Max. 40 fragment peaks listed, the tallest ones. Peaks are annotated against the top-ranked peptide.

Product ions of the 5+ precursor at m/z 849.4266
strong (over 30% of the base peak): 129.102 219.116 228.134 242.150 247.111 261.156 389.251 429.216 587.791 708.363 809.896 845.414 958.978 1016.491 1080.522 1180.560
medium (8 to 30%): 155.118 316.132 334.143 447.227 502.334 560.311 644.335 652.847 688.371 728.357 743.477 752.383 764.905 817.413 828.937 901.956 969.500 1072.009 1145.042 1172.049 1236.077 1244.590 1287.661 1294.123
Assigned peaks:
261.156,y2+
389.251,y3+
502.334,y4+
743.477,y6+
752.383,y12++
809.896,y13++
845.414,y14++
901.956,y15++
958.978,y16++
1016.491,y17++
1080.522,y18++
1145.042,y19++
1180.560,y20++
1244.590,y21++
1294.123,y22++
247.111,b2+
334.143,b3+
447.227,b4+
560.311,b5+
688.371,b6+
817.413,b7+
587.791,b10++
1287.661,b11+
644.335,b11++
708.363,b12++
764.905,b13++
828.937,b14++
129.102,y1-H2O+
1072.009,y18-NH3++
1172.049,y20-NH3++
1236.077,y21-NH3++
316.132,b3-H2O+
429.216,b4-H2O+
969.500,b17-NH3++
219.116,a2+
228.134,int(QV)
242.150,int(LQ)
Peptide call: M(+15.99)VSLLQEKNDLQLQVQAEQDNLADAEERC(+57.02)DQLIKNK (prob. 99%)
PTMs: oxidation on M1 and carbamidomethylation on C29 | Monoisotopic mass: 4242.0897 Da | Share of listed intensity explained: 96% | Backbone bonds with an ion: 25 of 35 | Protein match: Myosin-7 (MYH7, P12883) | Location: 877-912 | Neutral mass: 4242.097 Da

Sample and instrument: The sample is from Homo sapiens. The sample: clinical group: histologically normal; time: fetal; material: heart; extract: basic reversed-phase peptide fractionation; method: basic reversed-phase fractionation, LTQ Orbitrap Elite; fraction: 06. Protease: trypsin. The method of fragmentation was HCD.